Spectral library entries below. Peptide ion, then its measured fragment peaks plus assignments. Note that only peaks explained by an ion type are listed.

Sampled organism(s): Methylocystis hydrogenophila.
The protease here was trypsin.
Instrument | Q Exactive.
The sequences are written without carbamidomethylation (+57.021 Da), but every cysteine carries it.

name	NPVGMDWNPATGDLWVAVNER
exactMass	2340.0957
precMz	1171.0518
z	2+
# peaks
#1 [175.119,6] "y1"
#2 [212.103,11] "b2"
#3 [293.161,9] "b3-H2O"
#4 [294.144,14] "b3-NH3"
#5 [311.171,20] "b3"
#6 [351.167,7] "b4-NH3"
#7 [368.194,11] "b4"
#8 [418.204,17] "y3"
#9 [482.207,4] "b5-NH3"
#10 [500.219,11] "internal-PVGMD"
#11 [517.275,10] "y4"
#12 [588.311,28] "y5"
#13 [614.262,14] "b6"
#14 [687.383,15] "y6"
#15 [772.341,6] "a7"
#16 [783.312,8] "b7-NH3"
#17 [800.335,15] "b7"
#18 [873.459,15] "y7"
#19 [897.351,10] "b8-NH3"
#20 [914.380,14] "b8"
#21 [986.545,17] "y8"
#22 [1101.565,6] "y9"
#23 [1114.037,6] "y20^2"
#24 [1158.591,24] "y10"
#25 [1259.637,15] "y11"
#26 [1330.673,8] "y12"
#27 [1410.714,5] "y13-NH3"
#28 [1427.728,100] "y13"
#29 [1541.768,31] "y14"
#30 [1727.850,17] "y15"
#31 [1842.875,15] "y16"
#32 [1973.918,4] "y17"
#33 [1974.906,6] "y17+i"
#34 [2030.958,23] "y18"
//
Conf.: firm

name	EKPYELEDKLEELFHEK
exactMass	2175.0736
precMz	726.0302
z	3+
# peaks
#1 [233.129,12] "internal-PY-CO"
#2 [240.134,59] "b2-H2O"
#3 [258.146,8] "b2"
#4 [261.124,9] "internal-PY"
#5 [276.156,6] "y2"
#6 [390.166,14] "internal-PYE"
#7 [413.214,12] "y3"
#8 [503.251,6] "internal-PYEL"
#9 [560.284,9] "y4"
#10 [632.294,6] "internal-PYELE"
#11 [640.320,16] "y15^3"
#12 [673.369,8] "y5"
#13 [683.019,4] "y16^3"
#14 [720.030,13] "parent-H2O^3"
#15 [765.397,10] "y12^2"
#16 [802.409,9] "y6"
#17 [820.911,4] "y13-H2O^2"
#18 [821.405,5] "y13-NH3^2"
#19 [829.917,12] "y13^2"
#20 [911.450,15] "y14^2"
#21 [931.449,18] "y7"
#22 [950.969,9] "b15^2"
#23 [959.975,100] "y15^2"
#24 [1044.535,11] "y8"
#25 [1172.630,5] "y9"
#26 [1287.654,6] "y10"
#27 [1416.704,5] "y11"
#28 [1529.776,4] "y12"
//
Conf.: firm

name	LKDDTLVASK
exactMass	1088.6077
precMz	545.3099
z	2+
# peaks
#1 [84.081,20] "K-NH3 immonium"
#2 [86.097,18] "L/I immonium"
#3 [129.102,100] "y1-H2O"
#4 [130.086,8] "y1-NH3"
#5 [147.113,15] "y1"
#6 [234.145,8] "y2"
#7 [242.186,9] "b2"
#8 [305.182,12] "y3"
#9 [332.109,4] "internal-DDT"
#10 [357.214,3] "b3"
#11 [404.250,5] "y4"
#12 [445.193,5] "internal-DDTL"
#13 [480.256,5] "y9-NH3^2"
#14 [488.769,29] "y9^2"
#15 [618.382,3] "y6"
#16 [733.413,5] "y7"
#17 [830.423,4] "y8-H2O"
#18 [848.435,41] "y8"
#19 [976.529,4] "y9"
//
Conf.: firm